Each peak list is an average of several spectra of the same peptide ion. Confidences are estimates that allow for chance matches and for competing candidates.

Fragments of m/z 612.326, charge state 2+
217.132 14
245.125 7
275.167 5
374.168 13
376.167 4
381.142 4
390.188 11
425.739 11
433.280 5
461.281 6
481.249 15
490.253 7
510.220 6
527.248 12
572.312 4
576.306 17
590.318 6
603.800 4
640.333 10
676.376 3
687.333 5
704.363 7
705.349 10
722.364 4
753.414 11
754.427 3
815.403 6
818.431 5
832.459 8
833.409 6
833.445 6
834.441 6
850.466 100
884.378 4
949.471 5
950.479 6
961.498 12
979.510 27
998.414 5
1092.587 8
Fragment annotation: y7+ 850.466; y8+ 979.510; internal PLLHN(+0.98) 576.306; y8-H2O++ 481.249; a2+ 217.132; b3+ 374.168; y8-H2O+ 961.498; y4+ 527.248; y3+ 390.188; y7++ 425.739; y6+ 753.414; y5+ 640.333; y9+ 1092.587; b2+ 245.125; internal PLLHN(+0.98)Q 704.363; y8++ 490.253; b7+ 834.441; y4-NH3+ 510.220; internal PLLH 461.281; y7-NH3+ 833.445; y2+ 275.167; b8+ 949.471; internal HN(+0.98)Q 381.142; parent-NH3++ 603.800; y6+ isotope 754.427
Match: MLEPLLHN(+0.98)QK (95%)
Molecular formula: C54H90N14O16S | Theoretical neutral mass: 1222.6380 Da | Cleavages seen: 8 of 9

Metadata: Source species: Zea mays. How were the ions fragmented? By CID.